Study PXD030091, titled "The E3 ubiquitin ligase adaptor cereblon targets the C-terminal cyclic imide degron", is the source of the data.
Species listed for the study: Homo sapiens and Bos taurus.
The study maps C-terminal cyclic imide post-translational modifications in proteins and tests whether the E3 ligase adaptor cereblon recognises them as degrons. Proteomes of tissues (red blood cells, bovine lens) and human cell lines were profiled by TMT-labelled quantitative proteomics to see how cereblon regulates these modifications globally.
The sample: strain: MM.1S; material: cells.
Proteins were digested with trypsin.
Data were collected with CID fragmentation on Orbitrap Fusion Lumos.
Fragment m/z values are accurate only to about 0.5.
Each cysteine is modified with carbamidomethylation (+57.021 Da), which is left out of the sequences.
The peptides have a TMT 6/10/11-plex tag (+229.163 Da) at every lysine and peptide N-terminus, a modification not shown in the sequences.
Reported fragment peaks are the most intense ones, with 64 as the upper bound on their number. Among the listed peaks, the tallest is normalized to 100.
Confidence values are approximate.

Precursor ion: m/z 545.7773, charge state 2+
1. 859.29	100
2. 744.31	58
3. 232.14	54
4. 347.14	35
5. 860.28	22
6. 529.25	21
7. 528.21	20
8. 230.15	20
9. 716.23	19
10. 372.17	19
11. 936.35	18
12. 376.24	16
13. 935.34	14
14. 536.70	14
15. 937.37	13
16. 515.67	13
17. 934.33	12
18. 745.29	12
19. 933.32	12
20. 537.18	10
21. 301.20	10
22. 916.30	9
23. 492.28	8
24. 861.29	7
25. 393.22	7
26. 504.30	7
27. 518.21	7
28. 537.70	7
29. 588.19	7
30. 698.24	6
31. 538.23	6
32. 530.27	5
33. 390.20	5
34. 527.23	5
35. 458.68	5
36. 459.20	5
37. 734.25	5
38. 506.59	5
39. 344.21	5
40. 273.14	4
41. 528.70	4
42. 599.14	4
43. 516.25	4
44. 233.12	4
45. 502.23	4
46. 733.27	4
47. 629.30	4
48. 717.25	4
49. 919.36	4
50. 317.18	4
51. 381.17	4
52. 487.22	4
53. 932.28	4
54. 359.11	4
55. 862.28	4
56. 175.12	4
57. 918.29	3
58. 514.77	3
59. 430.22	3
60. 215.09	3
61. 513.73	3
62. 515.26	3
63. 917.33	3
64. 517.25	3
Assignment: YVHDDGR, fairly high, 95%
PTMs: only the fixed ones | Chemical formula: C44[13C]4H72N13[15N]O15 | Calculated mass: 1089.5406 Da | Precursor mass error: -0.5 ppm | Explained intensity: 48% | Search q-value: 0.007 | Species: Homo sapiens | Neutral mass: 1089.540 Da | Residues the ladder does not order: none
Matched peaks:
1. 859.29	100 [b5]
2. 744.31	58 [b4]
3. 232.14	54 [y2]
4. 347.14	35 [y3]
5. 860.28	22 [b5 iso1]
6. 529.25	21 [?]
7. 528.21	20 [?]
8. 230.15	20 [?]
9. 716.23	19 [?]
10. 372.17	19 [?]
11. 936.35	18 [?]
12. 376.24	16 [?]
13. 935.34	14 [?]
14. 536.70	14 [precursor-H2O^2]
15. 937.37	13 [?]
16. 515.67	13 [?]
17. 934.33	12 [?]
18. 745.29	12 [b4 iso1]
19. 933.32	12 [?]
20. 537.18	10 [?]
21. 301.20	10 [?]
22. 916.30	9 [b6]
23. 492.28	8 [b2]
24. 861.29	7 [?]
25. 393.22	7 [b1]
26. 504.30	7 [?]
27. 518.21	7 [?]
28. 537.70	7 [?]
29. 588.19	7 [?]
30. 698.24	6 [y6]
31. 538.23	6 [?]
32. 530.27	5 [?]
33. 390.20	5 [?]
34. 527.23	5 [?]
35. 458.68	5 [?]
36. 459.20	5 [?]
37. 734.25	5 [?]
38. 506.59	5 [?]
39. 344.21	5 [?]
40. 273.14	4 [?]
41. 528.70	4 [?]
42. 599.14	4 [y5]
43. 516.25	4 [?]
44. 233.12	4 [?]
45. 502.23	4 [?]
46. 733.27	4 [?]
47. 629.30	4 [b3]
48. 717.25	4 [?]
49. 919.36	4 [?]
50. 317.18	4 [?]
51. 381.17	4 [?]
52. 487.22	4 [?]
53. 932.28	4 [?]
54. 359.11	4 [?]
55. 862.28	4 [?]
56. 175.12	4 [y1]
57. 918.29	3 [?]
58. 514.77	3 [?]
59. 430.22	3 [?]
60. 215.09	3 [y2-NH3]
61. 513.73	3 [?]
62. 515.26	3 [?]
63. 917.33	3 [b6 iso1]
64. 517.25	3 [?]